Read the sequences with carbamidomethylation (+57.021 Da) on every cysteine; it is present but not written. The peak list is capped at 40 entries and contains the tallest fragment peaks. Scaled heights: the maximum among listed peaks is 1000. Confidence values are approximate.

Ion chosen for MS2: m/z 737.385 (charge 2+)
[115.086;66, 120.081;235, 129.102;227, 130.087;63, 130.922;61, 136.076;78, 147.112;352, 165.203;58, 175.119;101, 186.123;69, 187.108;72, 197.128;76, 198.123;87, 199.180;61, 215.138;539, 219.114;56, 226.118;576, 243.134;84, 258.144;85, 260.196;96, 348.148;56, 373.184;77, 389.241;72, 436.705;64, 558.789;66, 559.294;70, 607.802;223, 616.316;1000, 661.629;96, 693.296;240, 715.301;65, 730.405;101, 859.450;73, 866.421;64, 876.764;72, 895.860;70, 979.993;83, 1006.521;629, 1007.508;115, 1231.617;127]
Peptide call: EIPQFENVQEIK
Certainty: high
Modified residues: none
Theoretical neutral mass: 1472.7511 Da
Bond coverage: 7 of 11
Protein: Alpha-1,4 glucan phosphorylase (TRIADDRAFT_30133, B3S6D1)
Residues: 29-40
Observed mass: 1472.755 Da
Order taken from the database: E1-I2, P3-Q4, N7-Q9
Fragment annotation: imm F = 120.081, y1-H2O = 129.102, y1-NH3 = 130.087, y1 = 147.112, int(PQ-CO) = 198.123, a2 = 215.138, int(PQ) = 226.118, b2 = 243.134, y2 = 260.196, int(PQF) = 373.184, y3 = 389.241, y9-H2O²⁺ = 558.789, y9-H2O²⁺+i = 559.294, y10-NH3²⁺ = 607.802, y10²⁺ = 616.316, y6 = 730.405, y7 = 859.450, y8 = 1006.521, y10 = 1231.617

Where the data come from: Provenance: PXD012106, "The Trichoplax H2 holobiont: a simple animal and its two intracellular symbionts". Sample origin: Trichoplax sp. H2. The proteins had been digested by trypsin. Mass spectrometer Q Exactive, fragmentation HCD.